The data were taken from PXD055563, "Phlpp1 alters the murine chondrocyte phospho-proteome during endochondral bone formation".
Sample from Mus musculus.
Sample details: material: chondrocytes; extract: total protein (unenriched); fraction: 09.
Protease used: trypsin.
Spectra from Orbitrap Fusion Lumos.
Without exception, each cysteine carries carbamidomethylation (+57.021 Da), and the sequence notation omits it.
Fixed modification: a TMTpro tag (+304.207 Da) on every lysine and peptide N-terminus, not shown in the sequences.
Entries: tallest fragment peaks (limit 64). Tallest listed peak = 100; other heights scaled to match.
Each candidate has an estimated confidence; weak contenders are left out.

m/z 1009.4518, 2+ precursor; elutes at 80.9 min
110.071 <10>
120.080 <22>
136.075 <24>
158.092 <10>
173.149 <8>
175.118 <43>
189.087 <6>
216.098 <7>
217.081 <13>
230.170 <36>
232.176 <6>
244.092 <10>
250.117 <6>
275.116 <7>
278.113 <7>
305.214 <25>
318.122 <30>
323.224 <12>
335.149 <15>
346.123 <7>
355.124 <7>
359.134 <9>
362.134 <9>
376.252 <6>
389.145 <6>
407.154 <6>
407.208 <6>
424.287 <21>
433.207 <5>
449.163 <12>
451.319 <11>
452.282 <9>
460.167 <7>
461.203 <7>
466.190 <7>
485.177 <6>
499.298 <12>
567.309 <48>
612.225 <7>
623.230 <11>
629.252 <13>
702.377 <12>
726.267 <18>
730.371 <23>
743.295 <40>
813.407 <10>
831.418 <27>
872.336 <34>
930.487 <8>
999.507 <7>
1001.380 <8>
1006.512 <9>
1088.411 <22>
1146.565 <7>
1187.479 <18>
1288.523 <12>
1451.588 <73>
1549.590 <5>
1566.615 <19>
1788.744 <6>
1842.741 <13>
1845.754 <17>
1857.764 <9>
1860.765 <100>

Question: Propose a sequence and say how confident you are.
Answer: FDYTVSEENYMCR, probability 99%

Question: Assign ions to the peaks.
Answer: y1 at 175.118, y2 at 335.149, y3 at 466.190, y4 at 629.252, y5 at 743.295, y6 at 872.336, y7 at 1001.380, y8 at 1088.411, y9 at 1187.479, y10 at 1288.523, y11 at 1451.588, y12 at 1566.615, b1 at 452.282, b2 at 567.309, b3 at 730.371, b4 at 831.418, b5 at 930.487, b7 at 1146.565, y1-NH3 at 158.092, y2-NH3 at 318.122, y3-NH3 at 449.163, y4-NH3 at 612.225, y5-NH3 at 726.267, y12-NH3 at 1549.590, b4-H2O at 813.407, b6-H2O at 999.507, a1 at 424.287, a3 at 702.377, internal SE-CO at 189.087, internal EN-CO at 216.098, internal SE at 217.081, internal EN at 244.092, internal NY-CO at 250.117, internal NY at 278.113, internal SEE at 346.123, internal ENY-H2O at 389.145, internal ENY at 407.154, internal SEEN at 460.167, F immonium at 120.080, Y immonium at 136.075, intact tag at 305.214

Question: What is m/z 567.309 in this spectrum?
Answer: m/z 567.309 represents b2, namely the first 2 residues (FD), charge 1+.

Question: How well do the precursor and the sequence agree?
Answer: Using the theoretical m/z of 1009.4514, one obtains an error of +0.4 ppm.